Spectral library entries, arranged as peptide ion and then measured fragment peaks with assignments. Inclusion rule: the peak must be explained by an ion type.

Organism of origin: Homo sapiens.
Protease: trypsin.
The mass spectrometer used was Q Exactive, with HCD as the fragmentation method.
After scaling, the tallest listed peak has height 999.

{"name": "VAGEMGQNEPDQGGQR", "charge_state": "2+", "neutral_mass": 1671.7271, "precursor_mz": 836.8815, "data": {"143.120": [88, "a2"], "171.115": [144, "b2"], "175.122": [129, "y1"], "187.074": [97, "int GE"], "228.138": [104, "b3"], "258.114": [109, "int AGE"], "317.135": [55, "int MGQ"], "318.116": [98, "int GEM"], "357.181": [214, "b4"], "389.153": [124, "int AGEM"], "417.226": [181, "y4"], "429.176": [62, "int GQNE"], "528.262": [72, "y5-NH3"], "545.289": [295, "y5"], "650.287": [61, "y12-NH3 2+"], "660.319": [51, "y6"], "740.331": [72, "y7-NH3"], "757.368": [999, "y7"], "770.315": [58, "b8-NH3"], "828.367": [100, "parent-NH3 2+"], "886.411": [236, "y8"], "916.399": [58, "b9"], "1000.462": [398, "y9"], "1111.466": [56, "b11-NH3"], "1128.506": [113, "y10"], "1168.501": [117, "y11-NH3"], "1185.542": [485, "y11"], "1316.591": [187, "y12"], "1502.647": [48, "y14"]}}
Confidence: almost certain, 99%

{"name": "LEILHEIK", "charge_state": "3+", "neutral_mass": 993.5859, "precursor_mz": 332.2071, "data": {"84.045": [42, "imm E-H2O"], "84.082": [88, "imm K-NH3"], "86.097": [999, "imm L/I"], "102.056": [207, "imm E"], "110.073": [98, "imm H"], "129.104": [152, "y1-H2O"], "130.088": [52, "y1-NH3"], "147.115": [155, "y1"], "215.142": [178, "a2"], "243.137": [26, "b2"], "251.154": [34, "int LH"], "260.199": [58, "y2"], "263.658": [26, "y4 2+"], "267.111": [42, "int HE"], "320.196": [36, "y5 2+"], "371.229": [24, "y3-H2O"], "389.245": [23, "y3"], "432.258": [54, "y7-H2O 2+"], "493.286": [33, "int EILH"], "526.302": [74, "y4"], "639.391": [69, "y5"]}}
Confidence: almost certain, 99%

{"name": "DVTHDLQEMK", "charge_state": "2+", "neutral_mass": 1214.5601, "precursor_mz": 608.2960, "data": {"84.045": [216, "imm E-H2O"], "84.082": [388, "imm K-NH3"], "86.097": [500, "imm L/I"], "101.072": [164, "imm Q"], "102.056": [228, "imm E"], "104.054": [304, "imm M"], "110.073": [525, "imm H"], "129.104": [743, "y1-H2O"], "130.087": [337, "y1-NH3"], "147.115": [685, "y1"], "187.110": [999, "a2"], "201.128": [76, "int VT"], "215.105": [403, "b2"], "229.123": [65, "int DL"], "239.118": [197, "int TH"], "253.097": [103, "int HD"], "278.157": [546, "y2"], "316.155": [63, "b3"], "354.146": [130, "int THD"], "389.188": [128, "y3-H2O"], "435.200": [73, "b4-H2O"], "450.721": [534, "y7 2+"], "453.219": [109, "b4"], "492.242": [84, "y8-H2O 2+"], "501.246": [599, "y8 2+"], "518.233": [60, "y4-NH3"], "526.236": [111, "b9-H2O 2+"], "535.258": [68, "y4"], "550.780": [90, "y9 2+"], "568.242": [269, "b5"], "599.283": [97, "parent-H2O 2+"], "648.343": [185, "y5"], "681.331": [225, "b6"], "763.377": [519, "y6"], "809.391": [205, "b7"], "900.435": [328, "y7"], "938.429": [356, "b8"], "1001.482": [292, "y8"], "1069.484": [75, "b9"]}}
Confidence: almost certain, 99%

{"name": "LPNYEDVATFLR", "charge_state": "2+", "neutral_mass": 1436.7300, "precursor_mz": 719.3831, "data": {"102.056": [273, "imm E"], "120.083": [662, "imm F"], "136.077": [555, "imm Y"], "175.121": [464, "y1"], "183.151": [547, "a2"], "211.147": [387, "b2"], "325.188": [218, "b3"], "536.319": [241, "y4"], "607.355": [371, "y5"], "619.246": [237, "int PNYED"], "662.839": [995, "y11 2+"], "706.421": [401, "y6"], "821.467": [799, "y7"], "933.468": [217, "y8-NH3"], "950.494": [735, "y8"], "1113.568": [999, "y9"], "1227.617": [853, "y10"]}}
Confidence: almost certain, 99%